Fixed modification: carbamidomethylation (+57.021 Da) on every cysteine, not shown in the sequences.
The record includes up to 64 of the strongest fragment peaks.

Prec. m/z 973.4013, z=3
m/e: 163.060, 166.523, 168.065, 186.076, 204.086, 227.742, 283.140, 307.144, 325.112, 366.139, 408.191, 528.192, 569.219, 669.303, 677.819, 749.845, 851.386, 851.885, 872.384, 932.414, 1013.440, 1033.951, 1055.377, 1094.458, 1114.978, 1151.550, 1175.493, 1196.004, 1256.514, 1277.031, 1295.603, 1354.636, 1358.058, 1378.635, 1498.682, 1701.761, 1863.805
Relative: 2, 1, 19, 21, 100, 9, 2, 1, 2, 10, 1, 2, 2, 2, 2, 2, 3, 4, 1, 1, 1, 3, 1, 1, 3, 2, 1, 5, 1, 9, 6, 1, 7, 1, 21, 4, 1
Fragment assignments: 168.065 is HexNAc-2H2O, 186.076 is HexNAc-H2O, 204.086 is HexNAc, 283.140 is PGQ internal, 307.144 is y2, 366.139 is HexHexNAc, 408.191 is y3, 528.192 is Hex2HexNAc, 669.303 is y5, 749.845 is Y1^2, 851.386 is Y2^2, 851.885 is Y2^2 13C, 932.414 is Y3^2, 1013.440 is Y4^2, 1094.458 is Y5^2, 1151.550 is y10, 1295.603 is Y0, 1498.682 is Y1, 1701.761 is Y2, 1863.805 is Y3
Peptide: GSPGQTVN(+1622.58)FTCK (confidence 0.90)
Molecular formula: C116H188N20O64S
Monoisotopic mass: 2917.1792 Da
Precursor mass error: +1.0 ppm
Matched intensity: 79%
Bond coverage: 4 of 11
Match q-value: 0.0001
Order not fixed by the main ion series: G1-S2, P3-V7, N8-F9, C11-K12

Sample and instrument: Protease for the digest: trypsin. Acquired with HCD fragmentation.